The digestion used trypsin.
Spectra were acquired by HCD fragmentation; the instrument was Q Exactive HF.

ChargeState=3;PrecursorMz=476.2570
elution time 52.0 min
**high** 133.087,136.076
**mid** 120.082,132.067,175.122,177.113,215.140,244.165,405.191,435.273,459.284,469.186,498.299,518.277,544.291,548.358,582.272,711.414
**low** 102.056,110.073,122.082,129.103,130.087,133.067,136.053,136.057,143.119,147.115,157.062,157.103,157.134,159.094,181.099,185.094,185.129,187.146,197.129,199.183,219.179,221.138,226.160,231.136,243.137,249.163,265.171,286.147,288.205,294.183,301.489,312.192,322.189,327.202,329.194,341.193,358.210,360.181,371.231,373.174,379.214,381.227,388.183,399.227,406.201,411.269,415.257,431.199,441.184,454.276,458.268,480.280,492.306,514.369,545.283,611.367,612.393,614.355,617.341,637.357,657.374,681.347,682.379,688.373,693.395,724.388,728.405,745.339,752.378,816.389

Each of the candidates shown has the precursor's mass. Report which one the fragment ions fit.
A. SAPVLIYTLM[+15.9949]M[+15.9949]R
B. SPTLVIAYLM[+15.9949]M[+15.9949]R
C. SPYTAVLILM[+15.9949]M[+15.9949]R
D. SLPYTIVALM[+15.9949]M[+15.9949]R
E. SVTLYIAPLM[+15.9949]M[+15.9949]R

SPTLVIAYLM[+15.9949]M[+15.9949]R (B).

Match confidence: 99%
Peaks accounted for:
136.076 → Imm-Y
175.122 → y1
185.094 → b2
286.147 → b3
371.231 → a4
373.174 → y5²⁺
399.227 → b4
405.191 → y3-CH4SO
469.186 → y3
480.280 → b5-H2O
498.299 → b5
518.277 → y4-CH4SO
582.272 → y4
611.367 → b6
681.347 → y5-CH4SO
745.339 → y5
752.378 → y6-CH4SO
816.389 → y6